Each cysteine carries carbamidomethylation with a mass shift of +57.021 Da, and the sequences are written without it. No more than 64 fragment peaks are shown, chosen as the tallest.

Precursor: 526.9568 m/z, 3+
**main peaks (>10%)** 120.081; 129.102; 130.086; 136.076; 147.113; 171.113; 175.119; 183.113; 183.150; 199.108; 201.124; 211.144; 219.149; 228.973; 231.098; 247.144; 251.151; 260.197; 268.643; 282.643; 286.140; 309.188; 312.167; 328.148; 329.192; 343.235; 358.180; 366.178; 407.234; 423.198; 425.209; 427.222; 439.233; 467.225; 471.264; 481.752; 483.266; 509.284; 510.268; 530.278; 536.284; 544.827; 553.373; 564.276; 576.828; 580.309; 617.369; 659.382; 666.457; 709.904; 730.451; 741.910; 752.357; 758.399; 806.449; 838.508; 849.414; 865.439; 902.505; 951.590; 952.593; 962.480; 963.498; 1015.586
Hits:
1) PTEVHIGDIPIM(ox)LK (very high)
Modified residues: oxidation on M12
Chemical formula: C71H119N17O21S
Theoretical neutral mass: 1577.8487 Da
Precursor error: -0.1 ppm
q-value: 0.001
Precursor neutral mass: 1577.849 Da
Peptide ends: one end was not made by the enzyme
Order not fixed by the main ion series: P1-T2, G7-D8
Peak identities: y1-H2O at 129.10; y1-NH3 at 130.09; y1 at 147.11; a2 at 171.11; b2 at 199.11; y2 at 260.20; b5^2+ at 282.64; IGD internal at 286.14; y5^2+ at 309.19; b3 at 328.15; y3-CH4SO at 343.24; PIM(ox) internal at 358.18; EVH internal at 366.18; y3 at 407.23; HIGD internal at 423.20; b8^2+ at 425.21; b4 at 427.22; TEVH internal at 467.23; IPIM(ox) internal at 471.26; b9^2+ at 481.75; b10^2+ at 530.28; a5 at 536.28; y10-CH4SO^2+ at 544.83; y5-CH4SO at 553.37; b5 at 564.28; y10^2+ at 576.83; y5 at 617.37; y6-CH4SO at 666.46; y6 at 730.45; y8-CH4SO at 838.51; b8 at 849.41; y8 at 902.51; y9-CH4SO at 951.59; y9-CH4SO iso1 at 952.59; b9 at 962.48; y9 at 1015.59

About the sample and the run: Sample conditions: organism: Metallosphaera javensis; material: whole cells; treatment: none (host monoculture). Enzyme: trypsin. Instrument = Orbitrap Exploris 480; fragmentation = HCD.